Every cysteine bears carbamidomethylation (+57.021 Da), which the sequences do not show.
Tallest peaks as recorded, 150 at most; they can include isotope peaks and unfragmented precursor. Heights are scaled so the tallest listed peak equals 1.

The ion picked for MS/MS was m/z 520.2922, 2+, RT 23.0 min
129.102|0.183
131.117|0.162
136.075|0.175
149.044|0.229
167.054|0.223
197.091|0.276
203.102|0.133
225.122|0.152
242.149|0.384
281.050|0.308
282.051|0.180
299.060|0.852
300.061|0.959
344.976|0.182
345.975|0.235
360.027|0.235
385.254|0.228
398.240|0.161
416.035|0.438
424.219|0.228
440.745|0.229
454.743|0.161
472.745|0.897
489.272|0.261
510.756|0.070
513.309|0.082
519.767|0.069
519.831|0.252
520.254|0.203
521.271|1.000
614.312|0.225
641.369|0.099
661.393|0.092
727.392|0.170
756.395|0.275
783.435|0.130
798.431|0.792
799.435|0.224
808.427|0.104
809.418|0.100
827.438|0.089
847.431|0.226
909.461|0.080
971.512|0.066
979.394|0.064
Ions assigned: y1-H2O (129.10), b2-NH3 (225.12), b2 (242.15), y4 (398.24), y9-H2O++ (454.74), y6 (614.31), y7 (727.39), y8 (798.43), y8 isotope (799.44), y9-NH3 (909.46)
What it could be: {"LQAIDTPGPK": "highly likely"}
Modified residues: none | Monoisotopic mass: 1038.5710 Da | Precursor mass error: -1.1 ppm | Explained intensity: 21% | Bond coverage: 4 of 9 | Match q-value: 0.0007 | Protein's organism: Mycolicibacterium smegmatis | Precursor neutral mass: 1038.570 Da

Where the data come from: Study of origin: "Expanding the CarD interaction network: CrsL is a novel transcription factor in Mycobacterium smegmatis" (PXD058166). The sample was prepared from Mycolicibacterium smegmatis. Sample conditions: material: cells; genotype: ApeB-FLAG; treatment: anhydrotetracycline induction; dose: 10 ng/mL anhydrotetracycline; time: stationary phase (24 h); medium: Middlebrook 7H9 with 0.2% glycerol and 0.05% Tween 80; extract: anti-FLAG immunoprecipitation eluate. Proteins were cut into peptides with trypsin. Setup: Orbitrap Fusion Lumos, HCD.